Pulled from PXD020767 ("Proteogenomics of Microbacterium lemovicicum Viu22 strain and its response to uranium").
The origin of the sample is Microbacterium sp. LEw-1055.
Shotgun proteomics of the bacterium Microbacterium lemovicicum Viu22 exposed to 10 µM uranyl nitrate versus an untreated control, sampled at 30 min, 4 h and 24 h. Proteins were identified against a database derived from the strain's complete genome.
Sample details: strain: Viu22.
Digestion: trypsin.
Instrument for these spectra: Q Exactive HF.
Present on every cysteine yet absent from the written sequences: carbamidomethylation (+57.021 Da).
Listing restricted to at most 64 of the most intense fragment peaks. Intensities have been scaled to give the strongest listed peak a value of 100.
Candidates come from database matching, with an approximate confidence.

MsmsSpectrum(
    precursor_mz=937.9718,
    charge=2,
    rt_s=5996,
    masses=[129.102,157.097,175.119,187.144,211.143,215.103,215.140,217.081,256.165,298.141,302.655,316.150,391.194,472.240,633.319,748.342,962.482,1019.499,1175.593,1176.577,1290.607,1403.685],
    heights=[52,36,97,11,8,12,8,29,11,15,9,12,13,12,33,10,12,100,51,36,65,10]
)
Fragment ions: 175.119 -> y1 +R, 391.194 -> y3 +TD, 633.319 -> y5 +EI, 748.342 -> y6 +D, 962.482 -> y8 +TL, 1019.499 -> y9 +G, 1175.593 -> y11 +GV, 1290.607 -> y12 +D, 1403.685 -> y13 +I, 157.097 -> b2 +GV, 256.165 -> b3 +V, 472.240 -> b5 +DT, 129.102 -> a2, 187.144 -> int TI-CO, 215.103 -> int VD, 215.140 -> int TI, 217.081 -> int DT, 298.141 -> int VDT-H2O, 316.150 -> int VDT
Best hit: GVVDTIDGVGTLDEITDR - 99%
Mods: none | Calculated mass: 1873.9269 Da | Bonds covered: 11 of 17 | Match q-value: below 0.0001 | Order not fixed by the main ion series: G1-V2, D4-T5, G8-V9, T11-L12, E14-I15, T16-D17